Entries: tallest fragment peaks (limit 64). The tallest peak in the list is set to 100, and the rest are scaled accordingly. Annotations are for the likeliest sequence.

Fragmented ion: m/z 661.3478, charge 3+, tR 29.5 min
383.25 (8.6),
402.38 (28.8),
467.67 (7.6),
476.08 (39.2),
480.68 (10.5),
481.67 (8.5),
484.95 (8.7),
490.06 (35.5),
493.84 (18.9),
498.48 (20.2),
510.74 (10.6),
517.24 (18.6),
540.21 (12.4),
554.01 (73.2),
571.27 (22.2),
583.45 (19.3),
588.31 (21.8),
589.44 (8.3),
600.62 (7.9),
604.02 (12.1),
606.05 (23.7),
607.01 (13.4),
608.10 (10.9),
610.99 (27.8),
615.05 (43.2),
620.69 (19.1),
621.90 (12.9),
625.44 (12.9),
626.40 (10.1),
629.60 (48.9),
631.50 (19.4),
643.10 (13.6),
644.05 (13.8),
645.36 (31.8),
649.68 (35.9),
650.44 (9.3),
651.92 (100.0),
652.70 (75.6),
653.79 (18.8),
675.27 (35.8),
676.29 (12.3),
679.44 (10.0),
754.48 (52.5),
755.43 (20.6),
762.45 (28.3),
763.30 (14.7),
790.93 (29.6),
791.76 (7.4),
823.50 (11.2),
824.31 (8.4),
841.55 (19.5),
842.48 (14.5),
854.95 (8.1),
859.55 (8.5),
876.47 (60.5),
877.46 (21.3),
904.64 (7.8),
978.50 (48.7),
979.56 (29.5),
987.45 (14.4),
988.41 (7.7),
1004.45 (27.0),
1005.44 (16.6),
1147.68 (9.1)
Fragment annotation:
m/z 402.38: y3 +QVR
m/z 517.24: y4 +D
m/z 588.31: y5 +A
m/z 675.27: y6 +S
m/z 762.45: y7 +S
m/z 876.47: y8 +N
m/z 1004.45: y9 +Q
m/z 615.05: y11++ +SH
m/z 679.44: y12++ +E
m/z 383.25: b3 +LIR
m/z 625.44: b5 +LE
m/z 754.48: b6 +E
m/z 841.55: b7 +S
m/z 978.50: b8 +H
m/z 490.06: b8++
m/z 554.01: b9++ +Q
m/z 610.99: b10++ +N
m/z 790.93: b14++
m/z 854.95: b15++ +Q
m/z 904.64: b16++ +V
m/z 987.45: y9-NH3
m/z 823.50: b7-H2O
m/z 645.36: b11-H2O++
m/z 571.27: y10++ or y5-NH3
m/z 589.44: y5 13C
m/z 676.29: y6 13C
m/z 755.43: b6 13C
m/z 763.30: y7 13C
m/z 877.46: y8 13C
m/z 979.56: b8 13C
m/z 988.41: y9-NH3 13C
m/z 1005.44: y9 13C
Best match: LIRLEESHQNSSADQVR
ID confidence: 99%
Competing matches: none
PTMs: none
Formula: C81H136N28O30
Calculated monoisotopic mass: 1980.9977 Da
Mass error: +12.0 ppm
Backbone bonds with an ion: 13 of 16
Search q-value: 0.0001
Stretches of unproven order: L1-R3, L4-E5

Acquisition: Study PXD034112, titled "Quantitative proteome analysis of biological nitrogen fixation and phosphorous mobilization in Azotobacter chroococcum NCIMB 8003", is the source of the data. Conditions of this sample: organism: Azotobacter chroococcum; strain: NCIMB 8003; material: cells. The protease here was trypsin. The peptide ions were fragmented by CID; the mass spectrometer was Orbitrap Fusion. MS2 resolution: low (0.5 m/z tolerance).